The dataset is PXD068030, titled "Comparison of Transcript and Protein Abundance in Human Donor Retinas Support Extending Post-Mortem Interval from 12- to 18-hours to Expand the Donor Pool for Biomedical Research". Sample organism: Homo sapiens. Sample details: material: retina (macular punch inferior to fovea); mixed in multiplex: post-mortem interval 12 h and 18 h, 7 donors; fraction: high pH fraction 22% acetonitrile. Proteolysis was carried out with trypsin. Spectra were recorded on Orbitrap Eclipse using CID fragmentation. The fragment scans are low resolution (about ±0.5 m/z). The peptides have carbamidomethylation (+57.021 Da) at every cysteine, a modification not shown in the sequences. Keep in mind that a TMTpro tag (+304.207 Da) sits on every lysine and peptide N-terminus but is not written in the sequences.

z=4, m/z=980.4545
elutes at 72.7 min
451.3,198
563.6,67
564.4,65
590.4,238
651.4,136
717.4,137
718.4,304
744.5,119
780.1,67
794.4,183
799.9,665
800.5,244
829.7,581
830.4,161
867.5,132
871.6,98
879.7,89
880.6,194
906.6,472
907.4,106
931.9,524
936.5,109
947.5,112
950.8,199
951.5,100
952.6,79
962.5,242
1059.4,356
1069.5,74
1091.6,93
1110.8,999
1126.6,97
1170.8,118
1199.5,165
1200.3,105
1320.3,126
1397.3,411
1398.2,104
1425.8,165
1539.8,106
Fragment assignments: [(1170.8, "y23++"), (1320.3, "y26++"), (880.6, "y26+++"), (1397.3, "y28++"), (931.9, "y28+++"), (1425.8, "y29++"), (950.8, "y29+++"), (1539.8, "y31++"), (1059.4, "y32+++"), (1110.8, "y34+++"), (590.4, "b3+"), (744.5, "b5+"), (1069.5, "b8+"), (1126.6, "b9+"), (563.6, "b9++"), (867.5, "b16++"), (951.5, "b18-H2O++")]
Leading candidate: ATIPGPPMGPGPAMGPEGAANMGTPMMPDN[Deamidated]GAVHNDR (0.25); ATIPGPPMGPGPAMGPEGAAN[Deamidated]MGTPMMPDNGAVHNDR (0.10); ATIPGPPMGPGPAMGPEGAANMGTPMMPDNGAVHN[Deamidated]DR (0.05); anything else (0.60)
Localization is not certain.
Measured neutral mass: 3917.789 Da